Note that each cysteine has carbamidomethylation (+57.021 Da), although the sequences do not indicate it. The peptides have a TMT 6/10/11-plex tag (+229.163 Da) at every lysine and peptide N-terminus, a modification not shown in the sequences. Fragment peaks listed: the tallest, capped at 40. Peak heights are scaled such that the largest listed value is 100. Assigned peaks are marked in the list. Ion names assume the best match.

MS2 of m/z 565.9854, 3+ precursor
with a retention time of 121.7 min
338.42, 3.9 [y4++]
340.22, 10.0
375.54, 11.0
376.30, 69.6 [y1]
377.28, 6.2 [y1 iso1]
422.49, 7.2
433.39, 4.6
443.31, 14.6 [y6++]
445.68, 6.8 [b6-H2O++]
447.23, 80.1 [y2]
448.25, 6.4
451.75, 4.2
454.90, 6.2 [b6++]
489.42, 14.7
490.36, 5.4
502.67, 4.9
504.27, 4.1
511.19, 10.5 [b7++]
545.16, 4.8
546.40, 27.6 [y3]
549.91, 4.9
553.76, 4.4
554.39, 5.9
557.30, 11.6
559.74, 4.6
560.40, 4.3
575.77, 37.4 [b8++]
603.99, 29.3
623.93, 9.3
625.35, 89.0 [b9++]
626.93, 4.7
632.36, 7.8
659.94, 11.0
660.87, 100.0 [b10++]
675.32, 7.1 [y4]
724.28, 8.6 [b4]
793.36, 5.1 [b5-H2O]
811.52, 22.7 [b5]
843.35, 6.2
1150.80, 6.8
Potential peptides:
#1 DMFTSPLEVAK (99%)
Modified residues: only the fixed ones | Monoisotopic mass: 1694.9319 Da | Intensity explained: 72% | Bonds covered: 7 of 10 | Taxon: Paratrimastix pyriformis | Observed mass: 1694.934 Da

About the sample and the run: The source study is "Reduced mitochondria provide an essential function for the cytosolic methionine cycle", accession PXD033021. The sample was obtained from Paratrimastix pyriformis. Sample details: material: cells; tmt channels: differential centrifugation subcellular fractions (LOPIT). Proteins were cut into peptides with trypsin. Setup: Orbitrap Fusion, CID. Fragments were measured at unit resolution, so match them within 0.5 m/z.